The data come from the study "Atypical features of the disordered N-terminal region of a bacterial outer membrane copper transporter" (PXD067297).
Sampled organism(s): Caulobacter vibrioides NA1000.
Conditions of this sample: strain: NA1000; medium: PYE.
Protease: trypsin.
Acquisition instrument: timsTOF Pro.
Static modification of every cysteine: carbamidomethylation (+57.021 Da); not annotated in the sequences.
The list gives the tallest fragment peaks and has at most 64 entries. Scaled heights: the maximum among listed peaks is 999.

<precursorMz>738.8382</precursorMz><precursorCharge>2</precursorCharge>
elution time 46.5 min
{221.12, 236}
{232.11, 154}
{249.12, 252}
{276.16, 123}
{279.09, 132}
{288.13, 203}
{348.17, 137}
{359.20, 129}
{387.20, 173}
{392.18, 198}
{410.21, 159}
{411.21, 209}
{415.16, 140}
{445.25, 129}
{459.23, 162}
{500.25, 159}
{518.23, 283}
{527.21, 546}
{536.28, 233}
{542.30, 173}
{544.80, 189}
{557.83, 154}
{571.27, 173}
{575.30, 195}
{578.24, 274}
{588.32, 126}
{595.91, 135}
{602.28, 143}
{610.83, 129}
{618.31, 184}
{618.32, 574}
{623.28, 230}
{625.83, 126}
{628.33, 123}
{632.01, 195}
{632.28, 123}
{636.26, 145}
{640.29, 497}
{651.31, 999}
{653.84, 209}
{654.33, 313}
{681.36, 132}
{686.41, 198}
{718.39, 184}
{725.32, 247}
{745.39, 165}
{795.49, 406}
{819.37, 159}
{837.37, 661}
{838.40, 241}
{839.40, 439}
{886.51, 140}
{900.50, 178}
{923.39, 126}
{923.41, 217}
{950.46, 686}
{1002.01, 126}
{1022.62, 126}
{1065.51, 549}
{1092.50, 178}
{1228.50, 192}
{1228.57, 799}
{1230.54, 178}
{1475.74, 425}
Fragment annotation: 249.12 -> b2 | 392.18 -> internal-YDL | 527.21 -> b4 | 536.28 -> y4 | 640.29 -> b5 | 651.31 -> y5 | 819.37 -> y6-H2O | 923.39 -> b7-H2O | 950.46 -> y7 | 1065.51 -> y8 | 1228.57 -> y9
Candidate peptides:
#1 TFYDLWDTPYR 99%
Modified residues: none
Elemental formula: C71H93N15O20
Calculated monoisotopic mass: 1475.6721 Da
Matched intensity: 32%
Bonds covered: 6 of 10
Source protein: Glycosyltransferase (CCNA_01065, A0A0H3C5G2)
Precursor neutral mass: 1475.662 Da